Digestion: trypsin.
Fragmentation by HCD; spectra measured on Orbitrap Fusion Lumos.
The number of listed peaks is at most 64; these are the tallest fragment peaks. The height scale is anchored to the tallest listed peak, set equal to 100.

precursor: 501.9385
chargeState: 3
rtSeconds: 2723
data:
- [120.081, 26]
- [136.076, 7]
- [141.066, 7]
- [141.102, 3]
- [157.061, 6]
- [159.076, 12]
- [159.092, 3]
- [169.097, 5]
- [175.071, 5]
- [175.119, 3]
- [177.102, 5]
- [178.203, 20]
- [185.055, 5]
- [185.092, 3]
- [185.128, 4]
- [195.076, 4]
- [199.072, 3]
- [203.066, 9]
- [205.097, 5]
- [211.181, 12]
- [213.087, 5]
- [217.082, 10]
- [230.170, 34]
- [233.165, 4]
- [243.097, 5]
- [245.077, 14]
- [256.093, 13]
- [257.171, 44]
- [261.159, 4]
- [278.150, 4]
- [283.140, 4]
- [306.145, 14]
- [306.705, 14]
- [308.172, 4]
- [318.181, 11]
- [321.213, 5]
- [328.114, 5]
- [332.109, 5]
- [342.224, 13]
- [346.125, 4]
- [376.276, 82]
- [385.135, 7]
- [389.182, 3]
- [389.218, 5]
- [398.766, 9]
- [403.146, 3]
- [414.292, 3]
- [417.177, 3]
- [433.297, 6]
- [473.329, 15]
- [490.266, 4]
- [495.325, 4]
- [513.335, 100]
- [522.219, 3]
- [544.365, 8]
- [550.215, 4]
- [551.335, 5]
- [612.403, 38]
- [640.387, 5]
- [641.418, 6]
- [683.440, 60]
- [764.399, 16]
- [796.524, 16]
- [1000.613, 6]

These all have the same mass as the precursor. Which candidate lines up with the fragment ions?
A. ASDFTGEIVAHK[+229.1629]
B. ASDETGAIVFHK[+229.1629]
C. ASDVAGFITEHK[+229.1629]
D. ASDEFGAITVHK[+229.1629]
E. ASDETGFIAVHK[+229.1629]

Option E.

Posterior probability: 0.99
Annotation: 513.335: y2 | 376.276: y1 | 683.440: y4 | 257.171: y2 2+ | 612.403: y3 | 230.170: whole tag | 120.081: F immonium | 796.524: y5 | 306.145: internal-TGF | 245.077: internal-DE | 306.705: y3 2+ | 342.224: y4 2+ | 256.093: b3-H2O | 159.076: b2 | 318.181: internal-GFI | 217.082: internal-DE-CO | 398.766: y5 2+ | 203.066: internal-SD | 141.066: b2-H2O | 385.135: b4-H2O | 1000.613: y7 | 389.218: internal-GFIA | 185.055: internal-SD-H2O | 328.114: internal-DET-H2O | 332.109: internal-SDE | 205.097: internal-GF | 177.102: internal-GF-CO | 551.335: y8 2+ | 175.071: internal-SD-CO | 233.165: internal-FI-CO | 495.325: y2-H2O | 185.128: internal-IA | 308.172: internal-AVH | 346.125: internal-DET | 261.159: internal-FI | 403.146: b4